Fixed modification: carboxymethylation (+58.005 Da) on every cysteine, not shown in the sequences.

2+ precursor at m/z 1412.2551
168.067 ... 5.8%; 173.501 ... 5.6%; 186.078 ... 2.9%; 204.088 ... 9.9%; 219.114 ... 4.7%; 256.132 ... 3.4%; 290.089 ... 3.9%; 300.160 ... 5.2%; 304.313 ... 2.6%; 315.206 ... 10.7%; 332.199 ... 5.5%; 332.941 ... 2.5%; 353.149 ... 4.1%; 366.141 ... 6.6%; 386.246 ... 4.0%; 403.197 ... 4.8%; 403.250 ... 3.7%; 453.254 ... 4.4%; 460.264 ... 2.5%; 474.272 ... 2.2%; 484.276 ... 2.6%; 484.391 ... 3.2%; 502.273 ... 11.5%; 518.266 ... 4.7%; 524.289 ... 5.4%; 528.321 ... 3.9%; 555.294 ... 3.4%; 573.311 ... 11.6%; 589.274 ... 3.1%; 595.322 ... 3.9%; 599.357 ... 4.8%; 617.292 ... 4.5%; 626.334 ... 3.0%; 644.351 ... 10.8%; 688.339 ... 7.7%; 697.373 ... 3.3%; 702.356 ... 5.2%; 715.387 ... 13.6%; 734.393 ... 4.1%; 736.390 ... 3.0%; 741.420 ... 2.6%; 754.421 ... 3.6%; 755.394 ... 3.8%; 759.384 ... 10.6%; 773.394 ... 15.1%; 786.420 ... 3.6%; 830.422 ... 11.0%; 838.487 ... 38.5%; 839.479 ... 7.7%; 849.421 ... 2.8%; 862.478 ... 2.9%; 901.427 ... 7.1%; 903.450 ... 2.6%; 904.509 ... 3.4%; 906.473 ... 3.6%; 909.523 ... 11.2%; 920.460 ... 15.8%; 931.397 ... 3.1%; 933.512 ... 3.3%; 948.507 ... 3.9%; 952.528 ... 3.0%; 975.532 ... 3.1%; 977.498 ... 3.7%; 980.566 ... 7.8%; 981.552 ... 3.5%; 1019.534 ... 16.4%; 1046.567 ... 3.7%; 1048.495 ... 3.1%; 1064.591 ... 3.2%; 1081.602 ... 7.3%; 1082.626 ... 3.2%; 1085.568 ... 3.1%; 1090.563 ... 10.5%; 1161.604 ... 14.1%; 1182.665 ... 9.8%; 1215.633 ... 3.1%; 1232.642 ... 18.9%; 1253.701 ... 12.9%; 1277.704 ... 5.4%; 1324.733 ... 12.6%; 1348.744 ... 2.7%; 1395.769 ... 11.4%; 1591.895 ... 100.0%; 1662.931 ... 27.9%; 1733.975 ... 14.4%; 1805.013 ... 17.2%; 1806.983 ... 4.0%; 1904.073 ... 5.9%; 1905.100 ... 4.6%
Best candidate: AFLADPSAFVAAAPVAAATTAAPAAAAAAPAK
Confidence in the match: confident
Modifications: none
Formula: C129H203N33O38
Calculated mass: 2822.4967 Da
Matched intensity: 64%
Precursor neutral mass: 2822.496 Da
Residues the ladder does not order: A1-F2, A4-D5, P6-S7, P14-V15, P23-A25, P30-K32
Ions assigned:
219.114,b2
256.132,internal PSA
300.160,internal LAD
315.206,y3
332.199,b3
386.246,y4
502.273,internal PSAFV
518.266,b5
528.321,y6
573.311,internal PSAFVA
599.357,y7
702.356,b7
773.394,b8
838.487,y10
909.523,y11
920.460,b9
952.528,y23++
980.566,y12
1019.534,b10
1064.591,y13-NH3
1081.602,y13
1090.563,b11
1161.604,b12
1182.665,y14
1232.642,b13
1253.701,y15
1324.733,y16
1395.769,y17
1591.895,y19
1662.931,y20
1733.975,y21
1805.013,y22
1904.073,y23

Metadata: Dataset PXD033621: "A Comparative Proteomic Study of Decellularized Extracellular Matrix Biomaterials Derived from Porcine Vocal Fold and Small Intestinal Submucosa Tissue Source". The sample comes from Sus scrofa. Recorded for this sample: material: small intestinal submucosa; treatment: decellularized (commercial). Cleavage enzyme: trypsin. Acquired on Orbitrap Fusion.